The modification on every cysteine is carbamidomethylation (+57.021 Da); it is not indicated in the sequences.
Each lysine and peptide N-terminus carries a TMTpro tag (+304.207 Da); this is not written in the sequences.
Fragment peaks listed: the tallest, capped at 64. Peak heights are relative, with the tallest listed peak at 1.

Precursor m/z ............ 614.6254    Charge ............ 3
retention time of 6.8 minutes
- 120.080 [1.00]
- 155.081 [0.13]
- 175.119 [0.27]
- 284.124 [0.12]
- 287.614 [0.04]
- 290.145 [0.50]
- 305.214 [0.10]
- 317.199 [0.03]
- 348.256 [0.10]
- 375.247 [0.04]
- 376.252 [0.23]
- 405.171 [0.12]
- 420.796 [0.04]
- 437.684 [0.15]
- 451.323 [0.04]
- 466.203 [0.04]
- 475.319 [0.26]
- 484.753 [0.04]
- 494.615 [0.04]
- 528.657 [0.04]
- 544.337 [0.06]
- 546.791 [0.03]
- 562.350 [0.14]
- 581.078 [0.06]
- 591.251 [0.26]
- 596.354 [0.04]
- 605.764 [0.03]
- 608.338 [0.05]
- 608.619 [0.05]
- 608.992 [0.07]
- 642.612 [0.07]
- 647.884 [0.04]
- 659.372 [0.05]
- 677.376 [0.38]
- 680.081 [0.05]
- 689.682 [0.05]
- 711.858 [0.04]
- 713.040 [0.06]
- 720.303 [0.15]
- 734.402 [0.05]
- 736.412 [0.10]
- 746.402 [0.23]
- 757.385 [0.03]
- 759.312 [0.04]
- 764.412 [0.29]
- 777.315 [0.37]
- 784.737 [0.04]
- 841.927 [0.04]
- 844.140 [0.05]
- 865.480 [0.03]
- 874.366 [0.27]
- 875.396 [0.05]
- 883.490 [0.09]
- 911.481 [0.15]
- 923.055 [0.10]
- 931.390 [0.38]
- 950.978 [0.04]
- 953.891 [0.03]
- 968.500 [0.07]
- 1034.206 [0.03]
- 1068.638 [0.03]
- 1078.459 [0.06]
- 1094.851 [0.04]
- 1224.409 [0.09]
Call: AVSDSFGPGEWDDR
Confidence: very high
Molecular formula: C74[13C]7H117N19[15N]2O28
Precursor mass error: -0.5 ppm
Intensity explained: 79%
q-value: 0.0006
Fragment assignments: Imm-F at 120.080 | y2 at 290.145 | b4 at 677.376 | y8 at 931.390 | y6 at 777.315 | b5 at 764.412 | y1 at 175.119 | y7 at 874.366 | y4 at 591.251 | b2 at 475.319 | b5-H2O at 746.402 | b1 at 376.252 | y7++ at 437.684 | b6 at 911.481 | y5 at 720.303 | b3 at 562.350 | GP internal at 155.081 | y3 at 405.171 | PGE internal at 284.124 | a1 at 348.256 | tag ion at 305.214 | a5 at 736.412 | b7 at 968.500 | y9 at 1078.459 | b3-H2O at 544.337 | precursor-H2O+++ at 608.619 | b4-H2O at 659.372 | y4-NH3++ at 287.614 | y6-H2O at 759.312 | y8++ at 466.203

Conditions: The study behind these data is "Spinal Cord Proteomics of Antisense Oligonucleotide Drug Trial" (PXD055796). The sample was prepared from Homo sapiens. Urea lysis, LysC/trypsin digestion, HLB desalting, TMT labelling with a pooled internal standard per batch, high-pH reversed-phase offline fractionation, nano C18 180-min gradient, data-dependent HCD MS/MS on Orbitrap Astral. Sample details: run type: fraction series; material: spinal cord tissue; extract: high-pH reversed-phase peptide fraction; fraction: 43. Peptides were produced with trypsin as the protease. Fragmentation by HCD; spectra measured on Orbitrap Astral.